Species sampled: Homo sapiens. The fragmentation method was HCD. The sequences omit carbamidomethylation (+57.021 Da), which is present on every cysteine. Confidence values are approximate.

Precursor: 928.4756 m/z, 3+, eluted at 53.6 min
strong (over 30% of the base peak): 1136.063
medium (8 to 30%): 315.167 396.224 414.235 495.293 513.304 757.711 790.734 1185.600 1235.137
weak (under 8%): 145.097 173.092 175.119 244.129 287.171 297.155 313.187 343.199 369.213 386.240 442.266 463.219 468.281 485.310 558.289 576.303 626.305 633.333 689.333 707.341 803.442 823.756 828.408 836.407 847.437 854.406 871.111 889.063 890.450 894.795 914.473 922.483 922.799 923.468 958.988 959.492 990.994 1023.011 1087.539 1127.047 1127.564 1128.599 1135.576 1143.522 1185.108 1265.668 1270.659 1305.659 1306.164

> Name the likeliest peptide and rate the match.
TAAAVVPEQHASVAGQ[+0.9840]HPLDWLLTDR
Chance of being right: 0.95
Other possibilities: n/a

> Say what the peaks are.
[(175.12, "y1"), (803.44, "y6"), (1128.60, "y9"), (1265.67, "y10"), (633.33, "y10(2+)"), (890.45, "y16(2+)"), (958.99, "y17(2+)"), (1023.01, "y18(2+)"), (1087.54, "y19(2+)"), (1136.06, "y20(2+)"), (1185.60, "y21(2+)"), (1235.14, "y22(2+)"), (1270.66, "y23(2+)"), (847.44, "y23(3+)"), (1306.16, "y24(2+)"), (871.11, "y24(3+)"), (894.80, "y25(3+)"), (173.09, "b2"), (244.13, "b3"), (315.17, "b4"), (414.24, "b5"), (513.30, "b6"), (828.41, "b17(2+)"), (990.99, "b20(2+)"), (689.33, "y11-NH3(2+)"), (1127.05, "y20-H2O(2+)"), (1127.56, "y20-NH3(2+)"), (297.16, "b4-H2O"), (396.22, "b5-H2O"), (495.29, "b6-H2O"), (145.10, "a2"), (287.17, "a4"), (386.24, "a5"), (485.31, "a6"), (922.48, "precursor-H2O(3+)"), (922.80, "precursor-NH3(3+)"), (313.19, "internal AAAV"), (959.49, "y17(2+) M+1")]